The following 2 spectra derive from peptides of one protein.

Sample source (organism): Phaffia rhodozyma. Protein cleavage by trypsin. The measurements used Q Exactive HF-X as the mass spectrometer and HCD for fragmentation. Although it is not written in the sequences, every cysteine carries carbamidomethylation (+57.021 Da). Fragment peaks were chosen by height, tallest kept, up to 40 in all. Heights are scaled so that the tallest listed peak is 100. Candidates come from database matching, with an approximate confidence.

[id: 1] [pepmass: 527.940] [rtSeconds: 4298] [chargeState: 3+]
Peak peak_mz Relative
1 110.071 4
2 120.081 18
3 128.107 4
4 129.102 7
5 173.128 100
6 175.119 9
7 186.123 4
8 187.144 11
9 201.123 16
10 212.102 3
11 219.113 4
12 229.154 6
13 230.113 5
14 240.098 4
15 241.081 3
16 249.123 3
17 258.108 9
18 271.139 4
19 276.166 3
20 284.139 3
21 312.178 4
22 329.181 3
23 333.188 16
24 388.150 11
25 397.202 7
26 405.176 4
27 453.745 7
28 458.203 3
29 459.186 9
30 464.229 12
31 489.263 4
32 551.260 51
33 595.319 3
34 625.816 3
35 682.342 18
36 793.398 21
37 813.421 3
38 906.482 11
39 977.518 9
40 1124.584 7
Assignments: {"120.081": "Imm-F", "173.128": "a2", "175.119": "y1", "201.123": "b2", "219.113": "internal-FA", "230.113": "internal-QE-CO", "240.098": "internal-QE-H2O", "258.108": "internal-QE", "276.166": "y2", "329.181": "b3", "333.188": "y3", "397.202": "y6(2+)", "405.176": "internal-QEF", "453.745": "y7(2+)", "464.229": "y4", "489.263": "y8(2+)", "551.260": "y5", "682.342": "y11-H2O(2+)", "793.398": "y6", "906.482": "y7", "977.518": "y8", "1124.584": "y9"}
Peptide: SIQEFALK(gg)SMGTR 0.99

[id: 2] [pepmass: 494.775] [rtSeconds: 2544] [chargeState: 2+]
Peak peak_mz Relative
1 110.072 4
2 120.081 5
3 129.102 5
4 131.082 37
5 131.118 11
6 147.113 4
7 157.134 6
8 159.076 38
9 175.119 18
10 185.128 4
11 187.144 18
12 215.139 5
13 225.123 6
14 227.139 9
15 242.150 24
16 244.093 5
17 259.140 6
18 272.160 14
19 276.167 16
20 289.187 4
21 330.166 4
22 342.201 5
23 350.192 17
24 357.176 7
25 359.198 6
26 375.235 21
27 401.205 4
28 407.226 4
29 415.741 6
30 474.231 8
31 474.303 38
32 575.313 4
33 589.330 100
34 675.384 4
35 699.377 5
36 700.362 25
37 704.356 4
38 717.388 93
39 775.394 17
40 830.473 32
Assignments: {"131.082": "a2", "157.134": "internal-AL-CO", "159.076": "b2", "175.119": "y1", "185.128": "internal-AL", "242.150": "internal-LQ", "244.093": "internal-QD", "259.140": "y2-NH3", "272.160": "b3", "276.167": "y2", "350.192": "y6-H2O(2+)", "357.176": "internal-LQD", "359.198": "y6(2+)", "375.235": "y3", "407.226": "y7-NH3(2+)", "415.741": "y7(2+)", "474.303": "y4", "589.330": "y5", "699.377": "y6-H2O", "700.362": "y6-NH3", "717.388": "y6", "830.473": "y7"}
Peptide: SALQDVVTR 0.99

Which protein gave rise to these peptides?
60s ribosomal protein l31 (A0A0F7SMD5).

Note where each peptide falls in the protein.
SALQDVVTR (73-81), SIQEFALKSMGTR (106-118).

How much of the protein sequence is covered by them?
They cover 12% of the protein, 22 of its 184 residues.